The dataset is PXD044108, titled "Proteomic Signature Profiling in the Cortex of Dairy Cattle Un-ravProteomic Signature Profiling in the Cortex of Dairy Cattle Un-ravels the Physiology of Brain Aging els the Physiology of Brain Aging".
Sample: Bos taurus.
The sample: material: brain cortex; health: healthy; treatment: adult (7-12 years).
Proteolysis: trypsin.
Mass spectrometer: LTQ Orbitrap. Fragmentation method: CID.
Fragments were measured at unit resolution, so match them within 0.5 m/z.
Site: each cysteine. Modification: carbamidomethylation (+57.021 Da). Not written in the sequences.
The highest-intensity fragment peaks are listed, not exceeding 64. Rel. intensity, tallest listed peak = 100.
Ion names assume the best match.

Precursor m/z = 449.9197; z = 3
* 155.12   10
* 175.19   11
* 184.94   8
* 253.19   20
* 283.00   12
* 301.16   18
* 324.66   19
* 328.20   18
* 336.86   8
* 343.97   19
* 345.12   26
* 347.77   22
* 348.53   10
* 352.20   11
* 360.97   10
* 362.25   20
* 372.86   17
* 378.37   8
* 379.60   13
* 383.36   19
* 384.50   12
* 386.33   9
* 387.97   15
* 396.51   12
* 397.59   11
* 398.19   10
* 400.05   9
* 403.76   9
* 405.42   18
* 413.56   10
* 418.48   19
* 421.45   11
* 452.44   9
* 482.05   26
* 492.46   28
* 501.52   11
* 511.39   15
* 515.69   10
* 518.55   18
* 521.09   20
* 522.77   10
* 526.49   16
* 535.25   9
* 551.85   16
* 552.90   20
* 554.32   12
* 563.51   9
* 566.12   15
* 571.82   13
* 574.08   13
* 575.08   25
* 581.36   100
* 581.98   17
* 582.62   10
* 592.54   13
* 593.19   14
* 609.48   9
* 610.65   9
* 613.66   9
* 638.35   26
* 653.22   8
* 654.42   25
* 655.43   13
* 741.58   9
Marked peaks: 654.42 y6, 347.77 b6++, 398.19 b7++ +T, 551.85 b10++ +AVH, 655.43 y6 M+1
Best candidate: AKHDIETAVHVK
Confidence: very high, 99%
Competing matches: none
Explained intensity: 9% | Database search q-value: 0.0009 | Species: Bos taurus | Observed mass: 1346.737 Da